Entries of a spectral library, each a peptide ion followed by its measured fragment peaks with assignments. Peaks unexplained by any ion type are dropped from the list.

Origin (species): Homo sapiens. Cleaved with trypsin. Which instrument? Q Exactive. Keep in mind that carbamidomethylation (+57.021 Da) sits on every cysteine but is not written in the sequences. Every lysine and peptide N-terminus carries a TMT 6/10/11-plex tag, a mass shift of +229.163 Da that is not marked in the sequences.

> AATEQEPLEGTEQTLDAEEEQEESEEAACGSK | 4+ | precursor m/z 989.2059
133.042 5 <imm. C(cam)>
159.076 6 <internal GT>
183.149 16 <internal PL-CO>
187.071 6 <internal EG>
189.086 5 <internal ES-CO>
199.071 7 <internal ES-H2O>
201.087 6 <internal AE>
211.144 12 <internal PL>
212.103 10 <internal QT-H2O>
213.087 10 <internal TE-H2O>
217.081 8 <internal ES>
230.113 4 <internal QT>
230.170 26 <tag ion>
231.097 5 <internal TE>
240.097 19 <internal EQ-H2O>
241.081 29 <internal EE-H2O>
258.108 15 <internal EQ>
259.092 17 <internal EE>
301.207 9 <b1+>
312.119 4 <internal AEE-H2O>
316.113 4 <internal DAE>
328.113 5 <internal EES-H2O>
330.129 5 <internal AEE>
340.186 13 <internal EPL>
346.124 5 <internal EES>
369.140 9 <internal EQE-H2O>
372.244 15 <b2+>
376.275 29 <y1+>
387.150 6 <internal EQE>
463.307 20 <y2+>
473.291 15 <b3+>
520.328 55 <y3+>
574.337 6 <a4+>
602.333 30 <b4+>
680.358 47 <y4+>
702.397 9 <a5+>
730.391 36 <b5+>
751.395 34 <y5+>
822.432 19 <y6+>
831.440 21 <a6+>
841.420 5 <b6-H2O+>
859.433 100 <b6+>
951.475 10 <y7+>
956.489 6 <b7+>
1041.574 6 <a8+>
1069.569 19 <b8+>
1080.521 5 <y8+>
1167.547 7 <y9+>
1198.611 13 <b9+>
1255.637 5 <b10+>
1296.596 5 <y10+>
How sure: high

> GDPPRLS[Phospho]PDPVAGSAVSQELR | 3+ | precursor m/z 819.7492
112.087 3 <imm. R-NH3>
158.092 3 <y1-NH3+>
169.133 5 <internal PV-CO>
175.119 11 <y1+>
197.128 2 <internal PV>
213.087 2 <internal DP>
216.097 3 <internal SQ>
230.170 6 <tag ion>
271.176 2 <y2-NH3+>
287.191 4 <b1+>
288.202 12 <y2+>
351.213 6 <internal PPR>
376.715 6 <b5++>
402.218 100 <b2+>
464.297 2 <internal PPRL>
467.768 13 <b7-H3PO4++>
483.255 3 <internal PVAGSA>
499.270 4 <b3+>
516.292 2 <b8-H3PO4++>
573.808 19 <b9-H3PO4++>
622.795 3 <b9++>
632.336 2 <y5+>
735.397 4 <b5-NH3+>
779.409 2 <b14-H3PO4++>
787.089 2 <precursor-H3PO4+++>
787.422 5 <precursor-H3PO4+++ isotope>
802.438 2 <y7+>
946.492 5 <y9+>
979.523 9 <y19-H3PO4++>
980.025 13 <y19-H3PO4++ isotope>
1017.529 8 <y10+>
1195.640 4 <y12-H2O+>
1196.638 4 <y12-H2O+ isotope>
1213.651 53 <y12+>
1425.729 4 <y14+>
How sure: high

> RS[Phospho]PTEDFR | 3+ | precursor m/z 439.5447
112.087 20 <imm. R-NH3>
120.081 30 <imm. F>
158.092 20 <y1-NH3+>
175.119 55 <y1+>
193.639 33 <b1++>
228.150 40 <b2-H3PO4++>
230.170 51 <tag ion>
277.138 8 <b2++>
305.160 20 <y2-NH3+>
322.187 100 <y2+>
437.214 8 <y3+>
449.234 12 <b6-H3PO4++>
566.256 7 <y4+>
667.304 9 <y5+>
764.355 10 <y6+>
How sure: high

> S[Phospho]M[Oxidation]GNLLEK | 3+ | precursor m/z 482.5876
172.070 3 <internal GN>
230.169 48 <tag ion>
376.274 58 <y1+>
397.166 9 <b1+>
446.224 21 <b2-H3PO4+>
487.305 18 <y2-H2O+>
503.246 4 <b3-H3PO4+>
505.316 100 <y2+>
525.296 7 <y7++>
601.224 7 <b3+>
617.288 17 <b4-H3PO4+>
618.399 25 <y3+>
651.267 22 <b4-CH4SO+>
687.266 5 <a4+>
715.264 41 <b4+>
730.371 6 <b5-H3PO4+>
800.353 7 <a5+>
828.347 6 <b5+>
How sure: high

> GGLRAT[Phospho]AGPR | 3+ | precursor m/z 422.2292
112.087 34 <imm. R-NH3>
155.081 15 <internal GP>
158.092 18 <y1-NH3+>
175.119 41 <y1+>
230.170 40 <tag ion>
255.144 43 <y2-NH3+>
272.171 13 <y2+>
287.191 8 <b1+>
307.202 48 <b4++>
312.165 20 <y3-NH3+>
316.217 9 <a2+>
329.193 30 <y3+>
342.721 9 <b5++>
344.212 54 <b2+>
383.202 8 <y4-NH3+>
384.239 44 <b6-H3PO4++>
389.569 100 <precursor-H3PO4+++>
400.229 50 <y4+>
419.758 9 <b7-H3PO4++>
429.302 29 <a3+>
448.268 56 <b8-H3PO4++>
457.300 31 <b3+>
483.266 23 <y5-H3PO4+>
554.303 40 <y6-H3PO4+>
596.370 32 <b4-NH3+>
667.406 12 <b5-NH3+>
How sure: high

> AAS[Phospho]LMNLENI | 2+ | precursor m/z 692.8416
132.100 6 <y1+>
228.132 8 <y2-H2O+>
229.116 14 <y2-NH3+>
230.168 24 <tag ion>
246.089 5 <internal MN>
246.143 8 <y2+>
273.210 7 <a1+>
301.205 20 <b1+>
344.247 4 <a2+>
372.241 14 <b2+>
441.262 39 <b3-H3PO4+>
554.345 100 <b4-H3PO4+>
652.322 5 <b4+>
685.385 31 <b5-H3PO4+>
755.368 5 <a5+>
783.361 7 <b5+>
799.426 54 <b6-H3PO4+>
897.404 13 <b6+>
912.514 5 <b7-H3PO4+>
How sure: high